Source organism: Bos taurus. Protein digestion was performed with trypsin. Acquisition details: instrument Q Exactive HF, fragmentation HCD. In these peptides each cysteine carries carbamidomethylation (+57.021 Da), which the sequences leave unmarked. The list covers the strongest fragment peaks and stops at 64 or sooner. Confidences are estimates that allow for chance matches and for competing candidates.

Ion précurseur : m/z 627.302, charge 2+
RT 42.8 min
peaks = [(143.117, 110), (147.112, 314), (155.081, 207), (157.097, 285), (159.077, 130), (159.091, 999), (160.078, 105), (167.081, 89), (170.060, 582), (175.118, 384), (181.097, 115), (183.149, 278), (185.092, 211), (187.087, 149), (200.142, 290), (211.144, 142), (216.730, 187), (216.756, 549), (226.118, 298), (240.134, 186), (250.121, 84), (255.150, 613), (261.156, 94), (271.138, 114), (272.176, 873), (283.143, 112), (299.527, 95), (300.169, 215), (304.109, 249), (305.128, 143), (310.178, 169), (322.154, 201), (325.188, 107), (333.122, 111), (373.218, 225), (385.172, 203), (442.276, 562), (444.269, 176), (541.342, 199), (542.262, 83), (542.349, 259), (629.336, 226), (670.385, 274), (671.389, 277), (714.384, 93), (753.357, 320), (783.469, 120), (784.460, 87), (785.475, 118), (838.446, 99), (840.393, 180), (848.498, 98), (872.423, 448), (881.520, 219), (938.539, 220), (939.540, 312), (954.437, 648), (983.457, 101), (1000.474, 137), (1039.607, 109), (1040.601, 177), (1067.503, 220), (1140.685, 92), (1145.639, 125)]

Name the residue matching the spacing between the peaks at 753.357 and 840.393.
That is a gap of 87.036, so it matches serine (S) (residue mass 87.032).

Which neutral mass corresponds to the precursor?
1252.589 Da, found by subtracting 1.00728 from the m/z and multiplying the difference by 2.

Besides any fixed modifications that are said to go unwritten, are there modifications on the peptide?
No, there is none to report.

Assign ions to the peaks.
147.112 = y1 | 159.091 = imm W | 272.176 = a2 | 300.169 = b2 | 542.262 = y4 | 753.357 = y6 | 840.393 = y7 | 954.437 = y8 | 1067.503 = y9

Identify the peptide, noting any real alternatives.
- WLNSPNTYMK (confidence 0.99)